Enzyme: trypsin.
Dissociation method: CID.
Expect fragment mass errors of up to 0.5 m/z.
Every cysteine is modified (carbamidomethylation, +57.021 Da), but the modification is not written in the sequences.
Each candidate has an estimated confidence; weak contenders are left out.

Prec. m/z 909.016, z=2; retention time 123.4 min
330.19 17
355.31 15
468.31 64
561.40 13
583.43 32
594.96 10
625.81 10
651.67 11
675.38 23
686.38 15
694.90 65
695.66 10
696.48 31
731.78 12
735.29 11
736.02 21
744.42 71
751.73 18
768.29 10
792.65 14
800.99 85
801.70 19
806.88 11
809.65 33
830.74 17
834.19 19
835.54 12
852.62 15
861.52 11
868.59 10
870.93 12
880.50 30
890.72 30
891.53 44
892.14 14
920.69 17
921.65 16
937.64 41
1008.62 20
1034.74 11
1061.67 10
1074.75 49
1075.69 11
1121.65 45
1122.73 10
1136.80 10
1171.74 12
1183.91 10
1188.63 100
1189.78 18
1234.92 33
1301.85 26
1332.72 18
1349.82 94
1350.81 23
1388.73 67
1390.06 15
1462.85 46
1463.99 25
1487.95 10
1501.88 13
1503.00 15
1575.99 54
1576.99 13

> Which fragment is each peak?
y3 355.31, y4 468.31, y5 583.43, y6 696.48, y7 809.65, y8 937.64, y9 1074.75, y10 1188.63, y10++ 594.96, y11 1301.85, y11++ 651.67, y12 1388.73, y12++ 694.90, y13 1487.95, y13++ 744.42, y14++ 800.99, b3 330.19, b8 880.50, b9 1008.62, b10 1121.65, b10++ 561.40, b12 1349.82, b12++ 675.38, b13 1462.85, b14 1575.99, y10-NH3 1171.74, b12-NH3 1332.72, y9 13C 1075.69, b10 13C 1122.73, y10 13C 1189.78, b12 13C 1350.81, b13 13C 1463.99, b14 13C 1576.99

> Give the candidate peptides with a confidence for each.
SEIVSLNHQILDLLSK[+8.0142] (prob. 0.99)